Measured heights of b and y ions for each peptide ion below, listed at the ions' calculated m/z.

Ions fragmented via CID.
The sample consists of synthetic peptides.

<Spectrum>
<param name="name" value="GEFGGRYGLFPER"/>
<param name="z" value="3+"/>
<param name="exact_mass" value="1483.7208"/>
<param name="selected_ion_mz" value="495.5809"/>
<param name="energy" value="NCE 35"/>
<mz>175.119 187.071 201.111 274.645 302.646 304.162 331.187 334.140 359.698 384.177 391.161 401.214 412.688 441.229 448.183 469.230 519.280 542.764 548.283 576.301 591.291 604.284 649.836 655.812 661.367 714.357 718.388 767.347 824.369 881.452 937.453 1084.521</mz>
<RelativeIntensity>0.2 8.1 1.5 3.4 0.2 0.8 0.6 3.9 0.9 1.1 1.2 11.9 1.0 1.8 0.5 14.1 0.8 18.3 12.5 33.3 0.4 1.2 100.0 0.4 0.8 0.6 0.6 0.1 0.1 0.3 1.6 0.3</RelativeIntensity>
<ann>"y1" "b2" "y3^2+" "y4^2+" "b6^2+" "y2" "y5^2+" "b3" "y6^2+" "b7^2+" "b4" "y3" "b8^2+" "y7^2+" "b5" "b9^2+" "y8^2+" "b10^2+" "y4" "y10^2+" "b11^2+" "b6" "y11^2+" "b12^2+" "y5" "y12^2+" "y6" "b7" "b8" "y7" "b9" "b10"</ann>
</Spectrum>

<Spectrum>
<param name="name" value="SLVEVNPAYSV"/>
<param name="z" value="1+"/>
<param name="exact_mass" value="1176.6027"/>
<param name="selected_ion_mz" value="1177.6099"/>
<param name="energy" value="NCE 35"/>
<mz>368.182 429.234 439.219 528.303 536.271 642.346 650.314 739.398 749.383 810.436 878.425 973.499 977.494 1060.531</mz>
<RelativeIntensity>1.1 2.7 0.5 4.5 38.4 10.8 22.6 1.4 3.3 12.1 4.5 100.0 4.7 60.5</RelativeIntensity>
<ann>"y3" "b4" "y4" "b5" "y5" "b6" "y6" "b7" "y7" "b8" "y8" "b9" "y9" "b10"</ann>
</Spectrum>

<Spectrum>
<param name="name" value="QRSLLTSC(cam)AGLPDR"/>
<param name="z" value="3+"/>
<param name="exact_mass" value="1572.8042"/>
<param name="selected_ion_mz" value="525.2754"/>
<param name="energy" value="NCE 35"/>
<mz>175.119 186.603 194.103 243.145 250.645 279.156 285.167 290.146 299.687 314.674 350.211 372.199 387.199 393.727 394.690 438.206 473.742 485.283 488.729 500.283 509.261 537.772 545.271 557.304 594.314 598.367 601.814 628.341 642.840 645.330 699.415 700.354 723.380 786.447 788.372 875.404 946.477 976.452 1017.515 1074.536 1187.620 1289.652</mz>
<RelativeIntensity>6.9 1.4 1.5 2.1 4.2 1.7 2.6 3.1 2.3 3.9 5.4 2.3 79.2 9.3 18.6 20.2 21.3 5.5 13.1 74.3 78.4 18.8 6.7 100.0 49.1 9.8 2.6 43.4 7.2 5.2 19.5 13.7 8.1 9.6 11.2 4.6 2.3 1.2 0.4 1.4 0.3 0.1</RelativeIntensity>
<ann>"y1" "b3^2+" "y3^2+" "b4^2+" "y4^2+" "y5^2+" "b2" "y2" "b5^2+" "y6^2+" "b6^2+" "b3" "y3" "b7^2+" "y7^2+" "y8^2+" "b8^2+" "b4" "y9^2+" "y4" "b9^2+" "b10^2+" "y10^2+" "y5" "b11^2+" "b5" "y11^2+" "y6" "b12^2+" "y12^2+" "b6" "b13^2+" "y13^2+" "b7" "y7" "y8" "b8" "y9" "b9" "b10" "b11" "y12"</ann>
</Spectrum>

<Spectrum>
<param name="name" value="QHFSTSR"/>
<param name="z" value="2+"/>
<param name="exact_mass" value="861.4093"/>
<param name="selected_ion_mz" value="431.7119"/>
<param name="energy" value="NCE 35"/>
<mz>175.119 262.151 266.125 299.153 301.140 363.199 367.683 413.193 450.231 500.225 597.299 601.273 688.305 734.358</mz>
<RelativeIntensity>8.8 8.4 19.3 0.6 2.2 8.0 15.3 62.9 45.0 4.7 100.0 0.9 3.7 1.1</RelativeIntensity>
<ann>"y1" "y2" "b2" "y5^2+" "b5^2+" "y3" "y6^2+" "b3" "y4" "b4" "y5" "b5" "b6" "y6"</ann>
</Spectrum>

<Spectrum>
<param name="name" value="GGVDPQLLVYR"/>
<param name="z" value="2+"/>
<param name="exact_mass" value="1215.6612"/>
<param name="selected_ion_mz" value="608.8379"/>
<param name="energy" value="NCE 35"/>
<mz>175.119 214.119 329.146 332.213 338.182 396.242 426.198 437.251 444.769 502.282 550.335 551.816 554.257 580.327 663.419 667.341 780.425 791.477 879.493 888.530 1003.557 1042.557 1102.625</mz>
<RelativeIntensity>1.1 5.2 31.0 0.2 35.3 0.7 2.4 39.2 56.4 30.6 26.5 11.7 5.8 6.0 10.1 20.7 36.1 7.4 33.7 100.0 28.7 7.0 0.2</RelativeIntensity>
<ann>"y1" "b3" "b4" "y5^2+" "y2" "y6^2+" "b5" "y3" "y7^2+" "y8^2+" "y4" "y9^2+" "b6" "y10^2+" "y5" "b7" "b8" "y6" "b9" "y7" "y8" "b10" "y9"</ann>
</Spectrum>

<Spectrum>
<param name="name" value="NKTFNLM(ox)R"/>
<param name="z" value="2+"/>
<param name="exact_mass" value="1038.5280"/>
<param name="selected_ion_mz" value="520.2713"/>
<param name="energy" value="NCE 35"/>
<mz>175.119 243.145 246.134 275.144 303.156 322.154 344.193 359.698 399.202 433.215 435.238 463.250 491.261 549.281 605.304 696.350 718.388 797.397 865.424 925.492</mz>
<RelativeIntensity>5.6 46.7 0.5 3.3 1.1 4.2 13.4 1.3 3.3 2.6 12.2 22.5 27.6 8.2 1.0 45.0 2.4 100.0 3.9 1.2</RelativeIntensity>
<ann>"y1" "b2" "b4^2+" "y4^2+" "b5^2+" "y2" "b3" "b6^2+" "y6^2+" "b7^2+" "y3" "y7^2+" "b4" "y4" "b5" "y5" "b6" "y6" "b7" "y7"</ann>
</Spectrum>

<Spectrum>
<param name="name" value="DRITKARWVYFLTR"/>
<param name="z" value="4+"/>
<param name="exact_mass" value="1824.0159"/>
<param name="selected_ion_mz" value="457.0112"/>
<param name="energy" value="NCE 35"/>
<mz>138.587 175.119 195.129 205.459 229.138 268.663 272.135 276.167 281.172 307.685 343.198 343.203 350.195 376.221 385.219 389.251 399.729 404.561 421.254 430.575 447.259 479.598 480.942 486.267 492.769 514.293 517.293 518.637 536.319 550.975 563.828 570.819 606.338 614.362 645.359 670.385 685.399 699.382 718.893 720.909 775.436 798.451 841.500 855.502 984.530 1211.668</mz>
<RelativeIntensity>0.1 4.4 3.4 2.9 7.3 4.9 1.5 16.1 0.2 0.8 1.9 1.9 2.3 6.7 5.2 42.9 2.4 0.7 100.0 14.7 2.4 5.7 1.3 3.8 2.7 2.3 2.5 2.3 36.1 3.3 16.7 2.4 17.0 2.7 18.6 9.7 0.6 5.1 19.0 0.2 0.9 0.1 0.1 0.1 0.1 0.1</RelativeIntensity>
<ann>"y2^2+" "y1" "y3^2+" "b5^3+" "b6^3+" "y4^2+" "b2" "y2" "b7^3+" "b5^2+" "b8^3+" "b6^2+" "y5^2+" "b9^3+" "b3" "y3" "y6^2+" "y9^3+" "b7^2+" "b10^3+" "y10^3+" "b11^3+" "y11^3+" "b4" "y7^2+" "b8^2+" "b12^3+" "y12^3+" "y4" "b13^3+" "b9^2+" "y8^2+" "y9^2+" "b5" "b10^2+" "y10^2+" "b6" "y5" "b11^2+" "y11^2+" "b12^2+" "y6" "b7" "y13^2+" "y7" "y9"</ann>
</Spectrum>